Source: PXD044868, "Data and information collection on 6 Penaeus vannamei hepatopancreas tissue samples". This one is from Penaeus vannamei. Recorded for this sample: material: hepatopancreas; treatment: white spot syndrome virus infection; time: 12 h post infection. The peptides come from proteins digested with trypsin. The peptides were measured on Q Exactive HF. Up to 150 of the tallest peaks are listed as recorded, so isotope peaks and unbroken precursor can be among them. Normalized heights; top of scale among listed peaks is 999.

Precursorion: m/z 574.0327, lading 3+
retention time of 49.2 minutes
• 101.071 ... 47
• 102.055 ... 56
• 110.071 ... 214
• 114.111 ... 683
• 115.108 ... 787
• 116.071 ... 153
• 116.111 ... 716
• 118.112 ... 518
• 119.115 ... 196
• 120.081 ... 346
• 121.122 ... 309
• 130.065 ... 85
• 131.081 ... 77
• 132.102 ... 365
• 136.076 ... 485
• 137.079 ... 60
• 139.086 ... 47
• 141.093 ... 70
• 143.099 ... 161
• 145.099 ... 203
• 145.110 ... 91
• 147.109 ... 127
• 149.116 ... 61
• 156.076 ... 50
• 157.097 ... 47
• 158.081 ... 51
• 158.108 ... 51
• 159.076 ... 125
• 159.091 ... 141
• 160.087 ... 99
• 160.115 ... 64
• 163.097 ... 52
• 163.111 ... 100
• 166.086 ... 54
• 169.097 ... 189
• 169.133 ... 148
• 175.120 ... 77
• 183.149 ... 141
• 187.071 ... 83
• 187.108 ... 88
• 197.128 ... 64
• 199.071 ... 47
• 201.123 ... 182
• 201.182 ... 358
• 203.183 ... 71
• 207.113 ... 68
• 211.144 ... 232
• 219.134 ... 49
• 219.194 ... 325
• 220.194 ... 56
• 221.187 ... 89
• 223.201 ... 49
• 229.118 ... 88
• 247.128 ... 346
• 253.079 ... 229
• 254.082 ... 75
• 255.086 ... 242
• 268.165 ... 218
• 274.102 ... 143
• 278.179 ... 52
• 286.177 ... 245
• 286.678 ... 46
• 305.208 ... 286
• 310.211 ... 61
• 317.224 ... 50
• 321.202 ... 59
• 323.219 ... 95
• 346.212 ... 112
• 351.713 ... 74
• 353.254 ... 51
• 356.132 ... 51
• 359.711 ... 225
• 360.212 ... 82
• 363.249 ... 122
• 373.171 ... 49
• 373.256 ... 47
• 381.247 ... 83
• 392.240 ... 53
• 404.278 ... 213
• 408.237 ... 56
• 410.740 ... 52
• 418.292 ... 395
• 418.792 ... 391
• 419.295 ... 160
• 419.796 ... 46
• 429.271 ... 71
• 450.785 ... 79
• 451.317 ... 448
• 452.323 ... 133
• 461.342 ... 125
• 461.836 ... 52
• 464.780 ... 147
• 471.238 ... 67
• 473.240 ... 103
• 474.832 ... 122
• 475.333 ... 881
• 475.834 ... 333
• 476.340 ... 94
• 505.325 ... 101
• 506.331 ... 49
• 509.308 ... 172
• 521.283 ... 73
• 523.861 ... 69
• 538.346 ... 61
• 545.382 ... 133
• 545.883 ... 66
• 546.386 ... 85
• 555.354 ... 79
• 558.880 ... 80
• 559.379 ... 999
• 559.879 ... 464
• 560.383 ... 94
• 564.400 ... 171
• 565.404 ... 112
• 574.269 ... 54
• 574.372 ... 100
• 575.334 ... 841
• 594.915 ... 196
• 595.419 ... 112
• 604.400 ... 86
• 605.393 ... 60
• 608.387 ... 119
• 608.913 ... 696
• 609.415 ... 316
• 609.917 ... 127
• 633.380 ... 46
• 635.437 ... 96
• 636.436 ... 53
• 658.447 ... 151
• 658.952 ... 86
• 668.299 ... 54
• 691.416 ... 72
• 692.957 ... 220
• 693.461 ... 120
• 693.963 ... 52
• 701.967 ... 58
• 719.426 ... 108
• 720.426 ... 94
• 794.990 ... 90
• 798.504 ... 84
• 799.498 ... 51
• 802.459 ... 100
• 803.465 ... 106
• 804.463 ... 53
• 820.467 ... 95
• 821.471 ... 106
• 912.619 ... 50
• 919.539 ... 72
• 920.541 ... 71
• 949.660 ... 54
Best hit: (+304.21)-VK(+304.21)LPAVVSADL
ID confidence: 99%
Not ruled out: nothing close
Modifications: an iTRAQ 8-plex tag on the N-terminus and an iTRAQ 8-plex tag on K2 | Matched intensity: 41% | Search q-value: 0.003 | Source protein: Electron transfer flavoprotein subunit beta (C7M84_007743, A0A3R7R0B0) | Protein positions: 174-184 | Organism: Penaeus vannamei | Peptide ends: one end was not made by the enzyme | Residues the ladder does not order: K2-L3
Peak identities:
114.111  reporter
115.108  reporter
116.111  reporter
118.112  reporter
119.115  reporter
121.122  reporter
132.102  y(1)
229.118  y(2)-H2O
247.128  y(2)
268.165  internal PAV
274.102  internal SAD
286.177  internal VVS
373.171  internal VSAD
381.247  internal LPAV
404.278  b(1)
475.333  b(3) 2+
475.834  b(3) 2+ 13C
476.340  b(3) 2+ 13C2
523.861  b(4) 2+
559.379  b(5) 2+
559.879  b(5) 2+ 13C
560.383  b(5) 2+ 13C2
608.913  b(6) 2+
609.415  b(6) 2+ 13C
609.917  b(6) 2+ 13C2
658.447  b(7) 2+
658.952  b(7) 2+ 13C
692.957  b(8)-H2O 2+
693.461  b(8)-H2O 2+ 13C
693.963  b(8)-H2O 2+ 13C2
701.967  b(8) 2+
794.990  b(10) 2+
949.660  b(3)